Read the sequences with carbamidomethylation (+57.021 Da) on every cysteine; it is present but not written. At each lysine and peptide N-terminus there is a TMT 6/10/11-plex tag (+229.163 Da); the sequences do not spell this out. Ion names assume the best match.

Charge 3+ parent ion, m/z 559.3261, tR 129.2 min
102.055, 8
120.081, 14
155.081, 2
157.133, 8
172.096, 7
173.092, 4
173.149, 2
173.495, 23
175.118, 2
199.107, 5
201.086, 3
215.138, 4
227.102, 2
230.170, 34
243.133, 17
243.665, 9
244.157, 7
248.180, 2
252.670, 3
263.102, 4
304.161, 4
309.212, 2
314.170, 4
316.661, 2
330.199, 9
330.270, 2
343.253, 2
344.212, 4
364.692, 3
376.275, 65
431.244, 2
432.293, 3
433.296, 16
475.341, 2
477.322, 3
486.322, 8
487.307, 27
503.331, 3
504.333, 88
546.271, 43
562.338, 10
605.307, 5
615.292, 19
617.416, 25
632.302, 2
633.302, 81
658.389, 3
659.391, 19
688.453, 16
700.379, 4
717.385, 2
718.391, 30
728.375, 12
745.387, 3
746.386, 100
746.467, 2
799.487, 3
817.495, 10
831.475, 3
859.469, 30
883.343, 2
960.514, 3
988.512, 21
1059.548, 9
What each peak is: y1 at 376.275; y2 at 504.333; y2 2+ at 252.670; y3 at 617.416; y3 2+ at 309.212; y4 at 688.453; y5 at 817.495; b1 at 344.212; b2 at 431.244; b3 at 546.271; b4 at 633.302; b5 at 746.386; b6 at 859.469; b7 at 988.512; b8 at 1059.548; y2-H2O at 486.322; y2-NH3 at 487.307; y2-NH3 2+ at 244.157; y5-H2O at 799.487; b4-H2O at 615.292; b5-H2O at 728.375; a4 at 605.307; a5 at 718.391; a6 at 831.475; a7 at 960.514; internal EA-CO at 173.092; internal EA at 201.086; internal LE-CO at 215.138; internal LE at 243.133; internal LEA at 314.170; imm. E at 102.055; cleaved tag at 230.170
Proposed peptide: NSDSILEAIQK
Estimated confidence: 0.99
Molecular formula: C67[13C]8H128N16[15N]2O24 | Calculated monoisotopic mass: 1674.9558 Da | Precursor error: +0.4 ppm | Backbone bonds with an ion: 10 of 10 | Order taken from the database: none

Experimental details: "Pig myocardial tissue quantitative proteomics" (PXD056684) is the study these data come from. Sample species: Sus scrofa domesticus. Sample details: strain: Large White; material: myocardial tissue. Protein cleavage by trypsin. Fragmentation was carried out by HCD, with Orbitrap Fusion as the instrument.